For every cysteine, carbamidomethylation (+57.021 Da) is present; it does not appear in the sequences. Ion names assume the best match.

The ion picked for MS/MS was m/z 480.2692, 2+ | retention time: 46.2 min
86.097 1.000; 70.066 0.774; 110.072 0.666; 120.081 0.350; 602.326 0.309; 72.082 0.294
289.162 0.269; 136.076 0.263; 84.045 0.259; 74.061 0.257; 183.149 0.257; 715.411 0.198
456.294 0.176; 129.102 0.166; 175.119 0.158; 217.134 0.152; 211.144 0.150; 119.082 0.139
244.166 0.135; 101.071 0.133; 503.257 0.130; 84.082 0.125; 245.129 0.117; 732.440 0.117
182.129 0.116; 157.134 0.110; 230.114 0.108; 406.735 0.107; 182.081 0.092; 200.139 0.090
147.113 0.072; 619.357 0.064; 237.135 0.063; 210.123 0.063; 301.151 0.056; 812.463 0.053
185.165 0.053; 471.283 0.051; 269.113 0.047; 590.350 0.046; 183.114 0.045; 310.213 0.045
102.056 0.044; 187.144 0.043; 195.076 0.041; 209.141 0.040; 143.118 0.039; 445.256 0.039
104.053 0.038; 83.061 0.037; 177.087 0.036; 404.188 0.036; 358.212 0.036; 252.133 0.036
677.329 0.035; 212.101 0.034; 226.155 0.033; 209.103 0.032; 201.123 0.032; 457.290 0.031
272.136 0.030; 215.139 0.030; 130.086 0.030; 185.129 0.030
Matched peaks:
imm. L/I	86.097
imm. P	70.066
imm. F	120.081
y5	602.326
imm. V	72.082
y2	289.162
internal-PI-CO	183.149
y6	715.411
y1	175.119
a2	217.134
internal-PI	211.144
y4	503.257
b2	245.129
y7^2	406.735
y7	812.463
internal-PIV	310.213
y3	404.188
b3	358.212
y4^2	252.133
y2-NH3	272.136
Peptide matches:
#1 FPIVVDNR, 99%
Monoisotopic mass: 958.5236 Da | Precursor mass error: +0.2 ppm | Intensity explained: 52% | Backbone bonds with an ion: 7 of 7 | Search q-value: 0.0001 | Precursor neutral mass: 958.524 Da | Stretches of unproven order: none

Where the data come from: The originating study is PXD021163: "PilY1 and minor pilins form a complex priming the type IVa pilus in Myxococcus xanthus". The origin of the sample is Myxococcus xanthus DK 1622. The sample: strain: DK1622 derivative. Peptides were generated by digestion with trypsin. The mass spectrometer was Q Exactive.